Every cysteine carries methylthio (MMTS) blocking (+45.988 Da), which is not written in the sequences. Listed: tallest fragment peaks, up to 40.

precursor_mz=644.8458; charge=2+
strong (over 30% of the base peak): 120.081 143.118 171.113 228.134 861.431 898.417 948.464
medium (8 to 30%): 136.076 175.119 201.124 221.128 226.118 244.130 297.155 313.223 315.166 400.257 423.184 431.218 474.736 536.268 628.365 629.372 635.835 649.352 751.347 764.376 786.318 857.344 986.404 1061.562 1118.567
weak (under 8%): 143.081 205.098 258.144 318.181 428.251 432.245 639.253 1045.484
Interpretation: GLGLSPDLIVCR, firm
Modified residues: only the fixed ones
Theoretical neutral mass: 1287.6679 Da
Precursor error: +7.1 ppm
Intensity explained: 62%
Backbone bonds with an ion: 9 of 11
Protein: CTP synthase 2 (Ctps2, Q5U2N0)
Organism: Rattus norvegicus
Precursor neutral mass: 1287.677 Da
Fragment matches: [(143.118, "a2"), (171.113, "b2"), (175.119, "y1"), (201.124, "internal LS"), (228.134, "b3"), (258.144, "internal GLS"), (400.257, "a5"), (423.184, "y3"), (428.251, "b5"), (431.218, "y7 2+"), (474.736, "y8 2+"), (536.268, "y4"), (635.835, "precursor-H2O 2+"), (649.352, "y5"), (764.376, "y6"), (861.431, "y7"), (948.464, "y8"), (1118.567, "y10")]

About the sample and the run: Species: Rattus norvegicus. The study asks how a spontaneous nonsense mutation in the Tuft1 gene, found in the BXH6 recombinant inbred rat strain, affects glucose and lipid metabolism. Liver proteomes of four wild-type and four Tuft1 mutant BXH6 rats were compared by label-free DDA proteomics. The sample: strain: BXH6 recombinant inbred; material: liver; genotype: Tuft1 nonsense mutant. The proteins underwent trypsin digestion. Fragmentation by HCD; spectra measured on Orbitrap Exploris 480.